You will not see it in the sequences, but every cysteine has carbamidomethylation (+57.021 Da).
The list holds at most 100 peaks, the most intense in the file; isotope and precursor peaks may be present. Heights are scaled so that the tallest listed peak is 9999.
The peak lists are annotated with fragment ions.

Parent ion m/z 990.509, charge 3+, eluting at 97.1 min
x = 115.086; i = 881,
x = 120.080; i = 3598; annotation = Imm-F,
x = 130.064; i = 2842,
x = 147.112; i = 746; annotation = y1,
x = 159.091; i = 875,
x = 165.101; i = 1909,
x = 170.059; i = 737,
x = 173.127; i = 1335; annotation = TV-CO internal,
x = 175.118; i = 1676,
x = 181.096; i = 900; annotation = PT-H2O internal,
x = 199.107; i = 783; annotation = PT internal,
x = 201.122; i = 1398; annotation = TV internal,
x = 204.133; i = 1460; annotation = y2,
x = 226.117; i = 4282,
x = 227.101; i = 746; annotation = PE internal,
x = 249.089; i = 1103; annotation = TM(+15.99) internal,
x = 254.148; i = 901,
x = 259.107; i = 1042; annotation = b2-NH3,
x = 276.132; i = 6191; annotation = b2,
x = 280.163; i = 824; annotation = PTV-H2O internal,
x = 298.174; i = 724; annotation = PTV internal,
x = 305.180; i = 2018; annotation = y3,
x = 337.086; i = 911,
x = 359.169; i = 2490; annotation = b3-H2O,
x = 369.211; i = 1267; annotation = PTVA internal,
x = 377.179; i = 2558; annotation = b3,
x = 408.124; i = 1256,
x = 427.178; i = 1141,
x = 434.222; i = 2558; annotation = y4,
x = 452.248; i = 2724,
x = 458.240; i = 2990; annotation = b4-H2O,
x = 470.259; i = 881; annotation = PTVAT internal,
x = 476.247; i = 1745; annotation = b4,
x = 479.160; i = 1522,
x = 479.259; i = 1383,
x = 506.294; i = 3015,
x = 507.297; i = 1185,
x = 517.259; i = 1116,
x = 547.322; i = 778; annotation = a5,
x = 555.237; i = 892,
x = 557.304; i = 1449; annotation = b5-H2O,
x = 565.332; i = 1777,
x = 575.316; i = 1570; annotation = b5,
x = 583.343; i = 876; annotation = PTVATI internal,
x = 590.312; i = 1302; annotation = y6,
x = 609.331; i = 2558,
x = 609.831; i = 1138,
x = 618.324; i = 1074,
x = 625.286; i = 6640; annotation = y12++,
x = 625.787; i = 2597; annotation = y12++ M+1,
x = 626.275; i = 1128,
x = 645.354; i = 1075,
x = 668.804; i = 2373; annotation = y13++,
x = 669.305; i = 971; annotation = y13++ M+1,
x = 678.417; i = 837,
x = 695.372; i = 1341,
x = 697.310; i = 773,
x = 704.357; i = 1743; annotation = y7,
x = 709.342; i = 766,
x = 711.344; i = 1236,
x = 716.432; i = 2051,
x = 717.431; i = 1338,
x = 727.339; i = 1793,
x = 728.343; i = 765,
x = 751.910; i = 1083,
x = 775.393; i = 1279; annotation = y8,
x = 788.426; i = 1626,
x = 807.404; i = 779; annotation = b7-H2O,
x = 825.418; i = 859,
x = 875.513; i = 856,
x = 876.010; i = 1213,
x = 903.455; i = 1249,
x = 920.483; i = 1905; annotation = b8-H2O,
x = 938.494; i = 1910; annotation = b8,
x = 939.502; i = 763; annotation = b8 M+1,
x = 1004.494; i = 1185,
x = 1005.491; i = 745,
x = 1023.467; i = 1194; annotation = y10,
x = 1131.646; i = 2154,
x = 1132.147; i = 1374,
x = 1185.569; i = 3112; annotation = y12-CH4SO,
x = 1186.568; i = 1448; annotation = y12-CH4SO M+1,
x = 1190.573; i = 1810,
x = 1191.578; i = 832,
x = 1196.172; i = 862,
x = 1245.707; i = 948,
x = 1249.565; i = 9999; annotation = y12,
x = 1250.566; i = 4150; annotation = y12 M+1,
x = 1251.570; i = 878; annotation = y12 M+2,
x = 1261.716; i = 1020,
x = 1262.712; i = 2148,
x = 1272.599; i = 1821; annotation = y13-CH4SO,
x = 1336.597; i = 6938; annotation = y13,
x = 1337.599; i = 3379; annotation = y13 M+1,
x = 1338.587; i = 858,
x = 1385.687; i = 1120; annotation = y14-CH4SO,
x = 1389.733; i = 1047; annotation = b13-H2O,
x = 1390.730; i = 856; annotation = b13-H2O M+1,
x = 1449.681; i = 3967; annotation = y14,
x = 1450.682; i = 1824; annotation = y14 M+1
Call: FQTVVSYLPTVATILSPETM(+15.99)ANGVETGK
Match probability: 99%
Next best: none
Modifications: oxidation on M20
Calculated mass: 2968.5103 Da
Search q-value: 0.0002
Neutral mass: 2968.505 Da
Order not fixed by the main ion series: F1-Q2, S6-L8, P9-I14, P17-E18, T19-M20, G23-V24

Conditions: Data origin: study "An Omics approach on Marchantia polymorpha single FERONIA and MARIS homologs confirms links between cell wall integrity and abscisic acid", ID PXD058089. Organism(s): Marchantia polymorpha. Sample details: run type: fraction series; material: thallus with rhizoids; pooled conditions: Tak-1, Tak-2, Mpfer-1, Mpmri-1; extract: strong cation exchange fractionation; fraction: SCX fraction 7. enzyme=trypsin. Recorded with HCD fragmentation (instrument: Q Exactive Plus).